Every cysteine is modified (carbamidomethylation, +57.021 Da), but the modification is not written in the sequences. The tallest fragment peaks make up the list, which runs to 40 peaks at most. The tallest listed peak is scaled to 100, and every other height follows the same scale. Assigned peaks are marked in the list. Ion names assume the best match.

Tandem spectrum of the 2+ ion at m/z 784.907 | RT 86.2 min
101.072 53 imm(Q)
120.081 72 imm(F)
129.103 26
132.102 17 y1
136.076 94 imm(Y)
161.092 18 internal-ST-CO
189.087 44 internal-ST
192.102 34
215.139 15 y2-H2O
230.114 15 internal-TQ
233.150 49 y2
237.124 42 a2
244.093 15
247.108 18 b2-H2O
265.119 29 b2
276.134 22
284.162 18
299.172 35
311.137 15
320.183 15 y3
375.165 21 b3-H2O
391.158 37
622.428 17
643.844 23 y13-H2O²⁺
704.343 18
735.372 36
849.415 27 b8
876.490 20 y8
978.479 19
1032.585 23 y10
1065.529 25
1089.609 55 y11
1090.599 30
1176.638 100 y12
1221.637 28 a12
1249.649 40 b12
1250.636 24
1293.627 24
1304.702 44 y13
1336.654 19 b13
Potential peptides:
1. YTQSGGVRPFGVSTL [99%]
Elemental formula: C70H109N19O22
Intensity explained: 69%
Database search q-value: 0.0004
Measured neutral mass: 1567.799 Da
Termini: one end was not made by the enzyme
Order not shown by the fragments: Y1-T2, G6-V7, P9-V12

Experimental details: Protease used: trypsin. Method used for fragmentation: HCD.